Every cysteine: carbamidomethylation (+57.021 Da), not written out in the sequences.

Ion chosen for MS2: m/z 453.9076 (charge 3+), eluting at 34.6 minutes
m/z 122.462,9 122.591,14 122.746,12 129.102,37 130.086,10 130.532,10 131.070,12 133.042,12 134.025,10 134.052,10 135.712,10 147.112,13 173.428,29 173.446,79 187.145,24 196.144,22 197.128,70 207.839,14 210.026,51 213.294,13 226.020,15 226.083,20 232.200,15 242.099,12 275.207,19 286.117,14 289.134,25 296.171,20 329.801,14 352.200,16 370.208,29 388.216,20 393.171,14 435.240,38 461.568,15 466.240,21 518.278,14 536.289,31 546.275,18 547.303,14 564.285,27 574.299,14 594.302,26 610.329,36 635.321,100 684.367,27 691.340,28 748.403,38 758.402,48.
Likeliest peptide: QLQNQLAECKK, 0.99
Calculated mass: 1358.6976 Da; Error: +2.5 ppm; Matched intensity: 34%; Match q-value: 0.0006; Neutral mass: 1358.701 Da; Order not fixed by the main ion series: Q1-Q3, N4-Q5
Fragment ions:
* 147.112 = y1 +K
* 275.207 = y2 +K
* 435.240 = y3 +C
* 564.285 = y4 +E
* 635.321 = y5 +A
* 748.403 = y6 +L
* 370.208 = b3 +QLQ
* 129.102 = y1-H2O
* 130.086 = y1-NH3
* 546.275 = y4-H2O
* 352.200 = b3-H2O
* 466.240 = b4-H2O
* 594.302 = b5-H2O
* 133.042 = C(cam) immonium

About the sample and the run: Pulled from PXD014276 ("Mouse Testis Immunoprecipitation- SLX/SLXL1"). In terms of species, the sample is from Mus musculus. Sample details: material: testis lysate; treatment: SLX/SLXL1 antibody immunoprecipitation. The digesting enzyme was trypsin. Method used for fragmentation: HCD.